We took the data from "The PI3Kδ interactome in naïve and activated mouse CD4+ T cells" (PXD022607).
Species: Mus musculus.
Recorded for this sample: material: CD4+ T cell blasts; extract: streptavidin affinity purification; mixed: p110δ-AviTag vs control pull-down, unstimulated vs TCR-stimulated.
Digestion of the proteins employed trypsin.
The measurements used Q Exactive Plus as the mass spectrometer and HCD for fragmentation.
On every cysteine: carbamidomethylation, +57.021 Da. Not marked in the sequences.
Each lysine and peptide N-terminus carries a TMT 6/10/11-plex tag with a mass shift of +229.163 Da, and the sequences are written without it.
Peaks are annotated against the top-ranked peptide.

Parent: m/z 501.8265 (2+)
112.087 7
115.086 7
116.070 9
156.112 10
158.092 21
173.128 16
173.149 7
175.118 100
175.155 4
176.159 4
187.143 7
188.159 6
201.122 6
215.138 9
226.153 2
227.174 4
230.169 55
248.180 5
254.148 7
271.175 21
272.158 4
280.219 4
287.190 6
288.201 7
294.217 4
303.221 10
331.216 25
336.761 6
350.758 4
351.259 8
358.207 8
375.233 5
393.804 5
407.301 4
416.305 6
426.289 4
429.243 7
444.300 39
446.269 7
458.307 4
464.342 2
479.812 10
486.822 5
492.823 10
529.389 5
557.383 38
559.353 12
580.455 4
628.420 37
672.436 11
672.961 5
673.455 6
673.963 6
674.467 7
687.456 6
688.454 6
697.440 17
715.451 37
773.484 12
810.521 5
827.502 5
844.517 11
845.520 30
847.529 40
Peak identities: imm(R-NH3) (112.09), y1-NH3 (158.09), internal SI-CO (173.13), y1 (175.12), internal SI (201.12), internal LI (227.17), cleaved tag (230.17), internal IAS-H2O (254.15), y2-NH3 (271.18), internal IAS (272.16), y2 (288.20), a1 (303.22), b1 (331.22), y3-NH3 (358.21), y3 (375.23), a2 (416.31), b2-H2O (426.29), y4-NH3 (429.24), b2 (444.30), y4 (446.27), precursor-H2O 2+ (492.82), a3 (529.39), b3 (557.38), y5 (559.35), b4 (628.42), y6 (672.44), a5 (687.46), b5-H2O (697.44), b5 (715.45), b6-H2O (810.52)
Likeliest peptide: TLIASIR
Match probability: 99%
Chemical formula: C42[13C]4H84N11[15N]O12; Calculated mass: 1001.6436 Da; Explained intensity: 67%; Bond coverage: 6 of 6; From protein: Beta-1,4 N-acetylgalactosaminyltransferase 1 (B4galnt1, Q09200); Position in protein: 294-300; Neutral mass: 1001.638 Da